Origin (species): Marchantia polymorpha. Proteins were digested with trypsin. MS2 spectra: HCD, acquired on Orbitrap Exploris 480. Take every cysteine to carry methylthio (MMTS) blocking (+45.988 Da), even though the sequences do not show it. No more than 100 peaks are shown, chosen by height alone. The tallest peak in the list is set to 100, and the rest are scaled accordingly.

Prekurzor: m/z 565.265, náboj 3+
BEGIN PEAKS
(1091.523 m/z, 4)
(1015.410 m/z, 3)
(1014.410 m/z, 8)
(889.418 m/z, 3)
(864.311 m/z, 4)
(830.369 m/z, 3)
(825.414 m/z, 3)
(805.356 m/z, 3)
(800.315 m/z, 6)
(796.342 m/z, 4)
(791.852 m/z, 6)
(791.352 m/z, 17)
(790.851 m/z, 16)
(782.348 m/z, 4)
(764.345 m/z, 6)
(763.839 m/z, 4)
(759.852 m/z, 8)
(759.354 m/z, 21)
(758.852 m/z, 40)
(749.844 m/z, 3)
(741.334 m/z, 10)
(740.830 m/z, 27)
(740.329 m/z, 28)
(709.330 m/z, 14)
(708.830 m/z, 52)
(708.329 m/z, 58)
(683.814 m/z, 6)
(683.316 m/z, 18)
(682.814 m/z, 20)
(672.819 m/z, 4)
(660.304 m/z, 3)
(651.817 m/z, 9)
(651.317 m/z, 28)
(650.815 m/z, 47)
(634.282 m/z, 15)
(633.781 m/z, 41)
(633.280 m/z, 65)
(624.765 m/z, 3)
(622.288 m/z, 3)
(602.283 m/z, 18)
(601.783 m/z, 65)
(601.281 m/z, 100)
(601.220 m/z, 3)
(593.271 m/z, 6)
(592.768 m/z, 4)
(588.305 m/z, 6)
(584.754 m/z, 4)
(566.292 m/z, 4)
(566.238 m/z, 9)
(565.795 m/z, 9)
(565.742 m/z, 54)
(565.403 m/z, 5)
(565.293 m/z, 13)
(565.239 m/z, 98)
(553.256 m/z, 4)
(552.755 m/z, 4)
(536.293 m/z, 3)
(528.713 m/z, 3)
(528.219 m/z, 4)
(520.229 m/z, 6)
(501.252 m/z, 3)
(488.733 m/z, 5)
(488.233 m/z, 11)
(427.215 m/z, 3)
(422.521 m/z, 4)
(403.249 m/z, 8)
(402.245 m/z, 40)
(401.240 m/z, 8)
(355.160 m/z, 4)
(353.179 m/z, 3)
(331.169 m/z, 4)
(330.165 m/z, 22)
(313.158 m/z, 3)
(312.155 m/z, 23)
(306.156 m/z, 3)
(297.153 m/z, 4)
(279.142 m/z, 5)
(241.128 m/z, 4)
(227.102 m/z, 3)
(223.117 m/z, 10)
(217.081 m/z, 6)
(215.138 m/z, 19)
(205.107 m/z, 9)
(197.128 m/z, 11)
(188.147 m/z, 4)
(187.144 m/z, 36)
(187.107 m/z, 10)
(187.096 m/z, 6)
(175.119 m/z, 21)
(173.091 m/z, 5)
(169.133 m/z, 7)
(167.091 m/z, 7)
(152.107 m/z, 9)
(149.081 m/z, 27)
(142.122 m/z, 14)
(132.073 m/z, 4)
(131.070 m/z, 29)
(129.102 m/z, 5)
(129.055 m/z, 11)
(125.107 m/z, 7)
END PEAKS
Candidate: LTDVPEQPGM[+15.9949]ADGGLR + a sodium ion in place of a proton (+21.982 Da) (site open) [85%]
Protein: non-specific serine/threonine protein kinase (AXG93_2587s1380, A0A176WSA1)
Location: 502-517
Organism: Marchantia polymorpha
Observed mass: 1692.773 Da
Annotation: 175.119 y1, 402.245 y4, 588.305 y6, 889.418 y9, 584.754 y11^2, 633.280 y12^2, 682.814 y13^2, 740.329 y14^2, 790.851 y15^2, 215.138 b2, 330.165 b3, 825.414 y9-CH4SO, 552.755 y11-CH4SO^2, 601.281 y12-CH4SO^2, 624.765 y12-NH3^2, 650.815 y13-CH4SO^2, 708.329 y14-CH4SO^2, 758.852 y15-CH4SO^2, 197.128 b2-H2O, 312.155 b3-H2O, 187.144 a2, 188.147 a2 13C, 313.158 b3-H2O 13C, 331.169 b3 13C, 403.249 y4 13C, 553.256 y11-CH4SO^2 13C, 601.783 y12-CH4SO^2 13C, 602.283 y12-CH4SO^2 13C2, 633.781 y12^2 13C, 634.282 y12^2 13C2, 651.317 y13-CH4SO^2 13C, 651.817 y13-CH4SO^2 13C2, 683.316 y13^2 13C, 683.814 y13^2 13C2, 708.830 y14-CH4SO^2 13C, 709.330 y14-CH4SO^2 13C2, 740.830 y14^2 13C, 741.334 y14^2 13C2, 759.354 y15-CH4SO^2 13C, 759.852 y15-CH4SO^2 13C2, 791.352 y15^2 13C, 791.852 y15^2 13C2